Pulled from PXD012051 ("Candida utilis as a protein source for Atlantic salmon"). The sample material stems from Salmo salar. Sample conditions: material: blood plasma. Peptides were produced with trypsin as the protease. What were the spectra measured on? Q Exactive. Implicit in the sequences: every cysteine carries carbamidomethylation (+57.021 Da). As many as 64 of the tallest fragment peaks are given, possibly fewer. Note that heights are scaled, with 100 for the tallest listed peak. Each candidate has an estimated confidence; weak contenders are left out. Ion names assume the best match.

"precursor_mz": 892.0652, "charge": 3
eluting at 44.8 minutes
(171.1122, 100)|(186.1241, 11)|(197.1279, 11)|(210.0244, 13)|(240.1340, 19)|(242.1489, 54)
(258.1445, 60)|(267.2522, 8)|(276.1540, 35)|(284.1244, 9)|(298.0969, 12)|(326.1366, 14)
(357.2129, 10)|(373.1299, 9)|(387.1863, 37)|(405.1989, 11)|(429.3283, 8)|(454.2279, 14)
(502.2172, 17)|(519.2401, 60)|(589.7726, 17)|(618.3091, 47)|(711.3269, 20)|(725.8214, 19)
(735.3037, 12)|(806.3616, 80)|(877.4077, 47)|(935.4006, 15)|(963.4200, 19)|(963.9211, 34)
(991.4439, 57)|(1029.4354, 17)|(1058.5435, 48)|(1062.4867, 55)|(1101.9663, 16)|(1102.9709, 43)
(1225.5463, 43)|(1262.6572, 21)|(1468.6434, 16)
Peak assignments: 276.15 is y2 +EK; 405.20 is y3 +E; 519.24 is y4 +N; 618.31 is y5 +V; 806.36 is y7 +GM; 877.41 is y8 +A; 991.44 is y9 +N; 1062.49 is y10 +A; 1225.55 is y11 +Y; 1468.64 is y13 +GW; 1101.97 is y19++; 171.11 is b2 +GL; 242.15 is b3 +A; 963.42 is b18++; 258.14 is y2-H2O; 387.19 is y3-H2O; 502.22 is y4-NH3; 725.82 is y13-H2O++; 454.23 is b5-H2O; 186.12 is int(GK); 298.10 is int(HC); 963.92 is b18++ 13C
Assignment: GLATEGKDHCHGWYANAGMVNEEK
Reliability: 99%
Could also be: nothing close
Calculated monoisotopic mass: 2673.1700 Da
Explained intensity: 74%
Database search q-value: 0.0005
Protein: Complement C4 (LOC106573398, A0ABM3EVL7)
Protein positions: 1216-1239
Residues whose order the peaks leave open: G1-L2, T4-E5, G6-H11, G12-W13, E23-K24